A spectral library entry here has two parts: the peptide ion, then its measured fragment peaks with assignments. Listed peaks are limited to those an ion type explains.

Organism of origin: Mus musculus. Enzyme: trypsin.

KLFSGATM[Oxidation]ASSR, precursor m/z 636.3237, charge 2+
101.107	83	a1
120.081	132	immonium F
158.092	45	y1-NH3
175.119	238	y1
214.191	56	a2
224.176	128	b2-H2O
225.160	114	b2-NH3
242.186	197	b2
245.124	41	y2-NH3
292.129	38	internal FSG
361.259	71	a3
371.246	119	b3-H2O
389.255	141	b3
420.221	55	y4
458.278	49	b4-H2O
476.289	48	b4
515.740	31	y10^2+
567.256	47	y5
604.324	965	parent-CH4SO^2+
627.319	104	parent-H2O^2+
668.299	72	y6
675.346	81	y7-CH4SO
732.362	246	y8-CH4SO
739.336	58	y7
796.364	237	y8
819.393	553	y9-CH4SO
883.392	490	y9
966.462	999	y10-CH4SO
1012.443	59	y10-H2O
1030.460	879	y10
1079.548	435	y11-CH4SO
1143.544	308	y11
Probability: 0.99

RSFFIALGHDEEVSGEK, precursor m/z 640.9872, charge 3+
102.055	170	immonium E
110.072	999	immonium H
120.081	295	immonium F
129.102	769	y1-H2O
130.086	425	y1-NH3
147.113	619	y1
157.132	97	internal IA-CO
167.093	139	y3^2+
171.111	98	internal LG
185.127	81	internal IA
195.087	139	internal GH
253.090	106	internal HD
258.144	133	y2-H2O
310.111	103	internal GHD
333.177	161	y3
361.700	97	b6^2+
391.207	72	b3
420.208	306	y4
515.221	426	y9^2+
519.278	153	y5
538.277	430	b4
543.740	234	y10^2+
572.797	443	b10^2+
600.274	86	y11^2+
634.983	190	parent-H2O^3+
637.318	287	b11^2+
648.318	146	y6
651.361	540	b5
693.321	110	b12-NH3^2+
701.840	738	b12^2+
722.396	930	b6
751.376	143	b13^2+
777.365	269	y7
807.489	247	a7
814.385	105	b15-H2O^2+
823.392	107	b15^2+
835.482	386	b7
892.496	594	b8
1029.430	117	y9
1086.473	354	y10
Probability: 0.99

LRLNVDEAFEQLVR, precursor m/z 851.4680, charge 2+
101.071	179	immonium Q
102.055	73	immonium E
120.081	447	immonium F
158.092	110	y1-NH3
175.119	999	y1
186.124	71	internal NV-CO
214.118	85	internal NV
228.135	131	internal LN
253.165	572	b2-NH3
257.160	110	y2-NH3
258.108	73	internal EQ
270.193	195	b2
274.186	78	y2
366.250	97	b3-NH3
387.271	96	y3
405.177	70	internal FEQ
480.293	104	b4-NH3
497.318	93	b4
515.330	422	y4
594.307	85	b10^2+
596.391	69	b5
644.366	74	y5
658.334	105	b11^2+
711.414	906	b6
786.415	105	y13-NH3^2+
791.437	130	y6
840.459	201	b7
842.465	144	parent-H2O^2+
842.960	334	parent-NH3^2+
862.480	289	y7
911.496	182	b8
991.520	822	y8
1058.561	138	b9
1106.548	331	y9
1159.605	84	a10
1187.603	328	b10
1205.620	136	y10
1315.663	182	b11
1319.668	169	y11
1400.749	81	a12
1428.730	77	b12
1432.738	307	y12
1499.828	110	a13
1527.824	163	b13
Probability: 0.99